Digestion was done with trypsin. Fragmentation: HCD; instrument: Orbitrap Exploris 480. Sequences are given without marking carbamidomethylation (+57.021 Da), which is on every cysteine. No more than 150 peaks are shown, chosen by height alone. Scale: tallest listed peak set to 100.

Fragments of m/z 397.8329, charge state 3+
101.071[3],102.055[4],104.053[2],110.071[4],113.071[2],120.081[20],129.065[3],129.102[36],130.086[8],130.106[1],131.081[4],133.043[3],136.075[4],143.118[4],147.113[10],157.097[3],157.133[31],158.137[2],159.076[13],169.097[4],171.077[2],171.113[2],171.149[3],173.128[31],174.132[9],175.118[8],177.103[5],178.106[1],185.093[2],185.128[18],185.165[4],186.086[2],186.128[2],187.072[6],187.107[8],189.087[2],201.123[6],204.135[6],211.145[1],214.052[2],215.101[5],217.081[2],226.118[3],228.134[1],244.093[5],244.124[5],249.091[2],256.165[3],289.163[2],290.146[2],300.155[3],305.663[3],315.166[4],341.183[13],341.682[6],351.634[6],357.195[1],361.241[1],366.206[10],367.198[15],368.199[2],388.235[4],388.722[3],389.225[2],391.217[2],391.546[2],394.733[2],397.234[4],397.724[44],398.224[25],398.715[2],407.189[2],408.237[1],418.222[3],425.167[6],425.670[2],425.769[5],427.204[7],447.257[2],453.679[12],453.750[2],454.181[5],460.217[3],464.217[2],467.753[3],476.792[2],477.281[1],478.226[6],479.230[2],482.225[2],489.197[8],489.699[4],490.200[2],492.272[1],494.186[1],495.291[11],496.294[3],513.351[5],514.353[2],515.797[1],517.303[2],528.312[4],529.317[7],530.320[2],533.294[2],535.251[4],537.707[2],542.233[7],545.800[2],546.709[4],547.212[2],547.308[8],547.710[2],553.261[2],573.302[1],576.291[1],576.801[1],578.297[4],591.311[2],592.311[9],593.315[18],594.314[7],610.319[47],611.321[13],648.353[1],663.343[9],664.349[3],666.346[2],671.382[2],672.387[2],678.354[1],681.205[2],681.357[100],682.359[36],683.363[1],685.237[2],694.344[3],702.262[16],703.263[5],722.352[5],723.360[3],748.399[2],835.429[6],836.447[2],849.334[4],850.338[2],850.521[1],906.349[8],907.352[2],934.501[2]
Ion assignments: {"175.118": "y1", "290.146": "y2", "427.204": "y3", "542.233": "y4", "702.262": "y5", "351.634": "y5^2", "849.334": "y6", "425.167": "y6^2", "906.349": "y7", "453.679": "y7^2", "489.197": "y8^2", "546.709": "y9^2", "215.101": "b2", "685.237": "y5-NH3", "537.707": "y9-H2O^2", "187.107": "a2", "110.071": "H immonium", "120.081": "F immonium", "133.043": "C(cam) immonium", "425.670": "y6^2 isotope", "454.181": "y7^2 isotope", "489.699": "y8^2 isotope", "490.200": "y8^2 2nd isotope", "547.212": "y9^2 isotope", "547.710": "y9^2 2nd isotope", "703.263": "y5 isotope", "850.338": "y6 isotope", "907.352": "y7 isotope"}
Top hit: VDAGFCDHDR
Assignment confidence: 0.99
Mods: only the fixed ones
Mass error: -0.5 ppm
Intensity explained: 17%
Precursor neutral mass: 1190.477 Da
Stretches of unproven order: none